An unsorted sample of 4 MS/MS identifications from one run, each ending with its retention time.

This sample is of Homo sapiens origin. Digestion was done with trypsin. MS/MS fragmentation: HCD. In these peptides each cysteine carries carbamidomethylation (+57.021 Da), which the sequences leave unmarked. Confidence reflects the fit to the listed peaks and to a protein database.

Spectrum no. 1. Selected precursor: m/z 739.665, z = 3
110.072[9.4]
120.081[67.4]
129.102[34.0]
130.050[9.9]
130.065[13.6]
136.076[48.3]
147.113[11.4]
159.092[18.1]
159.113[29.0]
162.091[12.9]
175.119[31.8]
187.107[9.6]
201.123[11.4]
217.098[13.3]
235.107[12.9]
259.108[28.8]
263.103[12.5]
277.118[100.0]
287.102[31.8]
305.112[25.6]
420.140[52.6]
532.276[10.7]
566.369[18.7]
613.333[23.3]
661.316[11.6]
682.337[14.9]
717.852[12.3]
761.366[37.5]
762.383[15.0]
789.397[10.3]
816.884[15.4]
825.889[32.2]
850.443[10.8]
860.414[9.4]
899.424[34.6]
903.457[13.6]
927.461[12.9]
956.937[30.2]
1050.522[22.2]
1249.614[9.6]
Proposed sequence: (+42.01)-DFDFESANAQFNKEEIDR
Estimated confidence: confident, 99%
Could also be: n/a
Interpreted peaks: 277.12 a(2), 120.08 Imm-F, 420.14 b(3), 761.37 y(13)++, 899.42 y(15)++, 825.89 y(14)++, 287.10 b(2)-H2O, 175.12 y(1), 956.94 y(16)++, 305.11 b(2), 1050.52 y(8), 816.88 y(14)-H2O++, 682.34 y(11)++, 903.46 y(7), 235.11 int FD-CO, 263.10 int FD, 717.85 y(12)++, 661.32 y(5), 532.28 y(4), 130.05 a(1), 1249.61 y(10)
RT (min): 59.4

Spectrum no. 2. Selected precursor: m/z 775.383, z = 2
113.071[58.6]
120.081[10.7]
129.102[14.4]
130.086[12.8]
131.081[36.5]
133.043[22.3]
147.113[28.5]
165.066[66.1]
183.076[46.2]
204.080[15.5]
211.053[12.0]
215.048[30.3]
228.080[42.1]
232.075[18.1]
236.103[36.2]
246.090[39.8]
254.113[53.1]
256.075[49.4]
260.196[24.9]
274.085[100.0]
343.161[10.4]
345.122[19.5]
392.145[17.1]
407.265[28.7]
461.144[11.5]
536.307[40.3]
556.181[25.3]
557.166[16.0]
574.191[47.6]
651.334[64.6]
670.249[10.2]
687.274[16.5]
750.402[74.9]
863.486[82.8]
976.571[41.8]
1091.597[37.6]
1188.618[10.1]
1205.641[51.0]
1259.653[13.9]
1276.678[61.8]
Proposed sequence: (+42.01)-ACANDLLVDEFLK
Estimated confidence: confident, 99%
Could also be: n/a
Interpreted peaks: 274.09 b(2), 863.49 y(7), 750.40 y(6), 651.33 y(5), 1276.68 y(11), 1205.64 y(10), 256.08 b(2)-H2O, 574.19 b(5), 976.57 y(8), 536.31 y(4), 246.09 a(2), 1091.60 y(9), 407.27 y(3), 147.11 y(1), 556.18 b(5)-H2O, 260.20 y(2), 133.04 Imm-C(cam), 345.12 b(3), 232.08 int CA, 392.15 int DEF, 687.27 b(6), 557.17 b(5)-NH3, 204.08 int CA-CO, 129.10 y(1)-H2O, 1259.65 y(11)-NH3, 130.09 y(1)-NH3, 461.14 int CAND, 120.08 Imm-F, 343.16 int NDL, 670.25 b(6)-NH3, 1188.62 y(10)-NH3
RT (min): 72.9

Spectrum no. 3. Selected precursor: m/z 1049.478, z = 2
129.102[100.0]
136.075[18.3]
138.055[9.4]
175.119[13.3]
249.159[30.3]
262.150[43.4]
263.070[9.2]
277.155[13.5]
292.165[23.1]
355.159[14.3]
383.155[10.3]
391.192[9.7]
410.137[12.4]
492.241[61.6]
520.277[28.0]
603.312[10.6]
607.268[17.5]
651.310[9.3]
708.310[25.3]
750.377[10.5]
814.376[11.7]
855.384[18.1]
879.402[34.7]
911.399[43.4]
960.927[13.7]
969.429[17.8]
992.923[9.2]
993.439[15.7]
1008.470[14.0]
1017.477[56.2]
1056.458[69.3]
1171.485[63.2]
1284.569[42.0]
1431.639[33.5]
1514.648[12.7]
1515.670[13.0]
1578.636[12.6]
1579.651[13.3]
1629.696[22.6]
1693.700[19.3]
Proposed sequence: IYKDM(+15.99)FLDSNFTDTESR
Estimated confidence: confident, 99%
Could also be: n/a
Interpreted peaks: 1056.46 y(9), 1171.49 y(10), 492.24 y(4), 1017.48 parent-CH4SO++, 911.40 y(15)++, 262.15 y(2), 1284.57 y(11), 879.40 y(15)-CH4SO++, 1431.64 y(12), 249.16 a(2), 520.28 b(4), 708.31 y(6), 292.17 int YK, 1629.70 y(14)-CH4SO, 1693.70 y(14), 136.08 Imm-Y, 855.38 y(7), 969.43 y(8), 607.27 y(5), 960.93 y(16)-CH4SO++, 277.16 b(2), 175.12 y(1), 410.14 int DM(+15.99)F, 814.38 b(6), 603.31 b(5)-CH4SO, 750.38 b(6)-CH4SO, 391.19 y(3), 263.07 int DM(+15.99), 992.92 y(16)++
RT (min): 49.7

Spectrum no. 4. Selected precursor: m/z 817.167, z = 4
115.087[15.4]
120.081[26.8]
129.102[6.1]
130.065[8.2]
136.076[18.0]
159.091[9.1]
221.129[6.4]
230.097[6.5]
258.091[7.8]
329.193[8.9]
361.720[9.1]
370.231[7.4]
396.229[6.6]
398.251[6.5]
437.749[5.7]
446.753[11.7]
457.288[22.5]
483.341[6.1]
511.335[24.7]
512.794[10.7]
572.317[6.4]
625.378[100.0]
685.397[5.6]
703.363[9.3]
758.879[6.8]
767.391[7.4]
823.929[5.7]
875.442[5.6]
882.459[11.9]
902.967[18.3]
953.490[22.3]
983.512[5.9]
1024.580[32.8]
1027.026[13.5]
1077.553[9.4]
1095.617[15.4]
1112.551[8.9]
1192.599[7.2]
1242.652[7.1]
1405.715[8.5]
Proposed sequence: RLAGINPCTETFTGTLQYM(+15.99)APEIIDKGPR
Estimated confidence: confident, 99%
Could also be: n/a
Interpreted peaks: 625.38 b(6), 1024.58 y(9), 120.08 Imm-F, 511.34 b(5), 457.29 y(4), 953.49 y(17)++, 902.97 y(16)++, 136.08 Imm-Y, 1095.62 y(10), 1027.03 y(18)++, 882.46 b(8), 512.79 y(9)++, 1077.55 y(19)++, 703.36 y(12)++, 361.72 b(7)++, 1112.55 b(10), 329.19 y(3), 1405.72 y(12), 258.09 int PC, 767.39 y(13)++, 1192.60 y(21)++, 1242.65 y(11), 758.88 y(13)-NH3++, 230.10 int PC-CO, 398.25 b(4), 572.32 y(5), 483.34 a(5), 983.51 b(9), 823.93 y(14)++, 685.40 y(6)
RT (min): 61.0